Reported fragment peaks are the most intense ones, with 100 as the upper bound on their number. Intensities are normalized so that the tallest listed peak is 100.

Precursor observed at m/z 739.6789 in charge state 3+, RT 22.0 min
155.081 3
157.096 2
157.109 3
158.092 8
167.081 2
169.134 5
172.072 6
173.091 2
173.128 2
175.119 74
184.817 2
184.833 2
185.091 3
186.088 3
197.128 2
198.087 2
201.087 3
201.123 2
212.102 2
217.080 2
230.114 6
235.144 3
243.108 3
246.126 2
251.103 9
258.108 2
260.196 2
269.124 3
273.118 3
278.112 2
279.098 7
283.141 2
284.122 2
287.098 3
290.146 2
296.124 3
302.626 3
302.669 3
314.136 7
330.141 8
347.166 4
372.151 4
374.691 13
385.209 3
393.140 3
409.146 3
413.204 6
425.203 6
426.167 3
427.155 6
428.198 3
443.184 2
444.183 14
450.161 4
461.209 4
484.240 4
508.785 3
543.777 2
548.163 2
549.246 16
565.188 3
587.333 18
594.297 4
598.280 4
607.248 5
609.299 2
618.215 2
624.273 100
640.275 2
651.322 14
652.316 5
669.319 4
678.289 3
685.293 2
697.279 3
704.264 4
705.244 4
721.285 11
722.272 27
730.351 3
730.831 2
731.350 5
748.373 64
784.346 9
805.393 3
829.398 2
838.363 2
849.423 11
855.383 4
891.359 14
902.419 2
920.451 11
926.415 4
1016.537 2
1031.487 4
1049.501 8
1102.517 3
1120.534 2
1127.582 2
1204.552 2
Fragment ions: 155.081 is internal-PG | 157.096 is a2 | 157.109 is y1-H2O | 158.092 is y1-NH3 | 167.081 is b2-H2O | 172.072 is internal-NG | 173.091 is internal-AT | 175.119 is y1 | 185.091 is b2 | 186.088 is internal-AN | 201.087 is internal-AE | 212.102 is internal-PGG | 217.080 is internal-SE | 243.108 is internal-ANG | 258.108 is internal-ADA | 283.141 is internal-PGGA | 296.124 is b3-H2O | 314.136 is b3 | 372.151 is internal-ANAD | 374.691 is y7++ | 385.209 is a4 | 413.204 is b4 | 484.240 is b5 | 594.297 is y5 | 598.280 is b6 | 651.322 is y6 | 669.319 is b7 | 731.350 is y7-NH3 | 748.373 is y7 | 784.346 is b8 | 838.363 is b9-NH3 | 849.423 is y8 | 855.383 is b9 | 920.451 is y9 | 926.415 is b10 | 1031.487 is y10-H2O | 1049.501 is y10 | 1102.517 is y11-H2O | 1120.534 is y11
Possible sequences: {"PSEVANADAANGAEATPGGAQYR": "99%"}
Mods: none; Mass error: +2.5 ppm; Matched intensity: 46%; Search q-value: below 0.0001; Taxon: Echinococcus multilocularis; Order not shown by the fragments: P1-S2, N11-G12, G19-Y22

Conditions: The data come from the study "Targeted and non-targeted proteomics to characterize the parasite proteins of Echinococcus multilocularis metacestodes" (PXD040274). The sample comes from Echinococcus multilocularis. The sample: material: metacestode vesicle tissue; method: nanoLC C18, Q Exactive, data-dependent label-free. Proteolytic enzyme: trypsin. For these spectra the fragmentation method was HCD.